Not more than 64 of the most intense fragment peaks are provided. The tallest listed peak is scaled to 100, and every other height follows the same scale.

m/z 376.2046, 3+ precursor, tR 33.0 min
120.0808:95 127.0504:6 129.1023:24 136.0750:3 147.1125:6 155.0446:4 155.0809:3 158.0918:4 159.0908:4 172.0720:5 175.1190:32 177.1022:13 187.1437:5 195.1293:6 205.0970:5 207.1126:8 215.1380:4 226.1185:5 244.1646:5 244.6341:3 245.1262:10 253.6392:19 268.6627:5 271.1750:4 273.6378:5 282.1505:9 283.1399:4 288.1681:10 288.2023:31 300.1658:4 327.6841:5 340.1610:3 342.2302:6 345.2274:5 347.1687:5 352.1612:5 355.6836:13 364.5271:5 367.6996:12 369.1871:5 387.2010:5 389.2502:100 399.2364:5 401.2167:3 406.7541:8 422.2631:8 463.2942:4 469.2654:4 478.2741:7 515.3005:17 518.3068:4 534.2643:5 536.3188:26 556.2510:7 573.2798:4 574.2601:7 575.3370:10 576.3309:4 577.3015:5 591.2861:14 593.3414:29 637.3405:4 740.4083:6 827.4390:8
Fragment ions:
  175.1190 y1
  288.2023 y2
  389.2502 y3
  195.1293 y3++
  536.3188 y4
  268.6627 y4++
  593.3414 y5
  740.4083 y6
  827.4390 y7
  478.2741 y8++
  172.0720 b2
  300.1658 b3
  387.2010 b4
  534.2643 b5
  591.2861 b6
  158.0918 y1-NH3
  271.1750 y2-NH3
  518.3068 y4-H2O
  575.3370 y5-H2O
  288.1681 y5-H2O++
  469.2654 y8-H2O++
  155.0446 b2-NH3
  283.1399 b3-NH3
  369.1871 b4-H2O
  573.2798 b6-H2O
  574.2601 b6-NH3
  177.1022 int FG-CO
  187.1437 int TL-CO
  205.0970 int FG
  215.1380 int TL
  120.0808 immonium F
First choice: GNKSFGFTLR - high, 99%
PTMs: none | Elemental formula: C51H79N15O14 | Calculated mass: 1125.5931 Da | Error: -1.0 ppm | Intensity explained: 66% | Backbone bonds with an ion: 8 of 9

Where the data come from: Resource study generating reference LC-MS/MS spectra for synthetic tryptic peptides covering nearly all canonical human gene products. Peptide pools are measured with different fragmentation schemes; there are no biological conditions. Fragmentation by HCD. Source: synthetic peptides.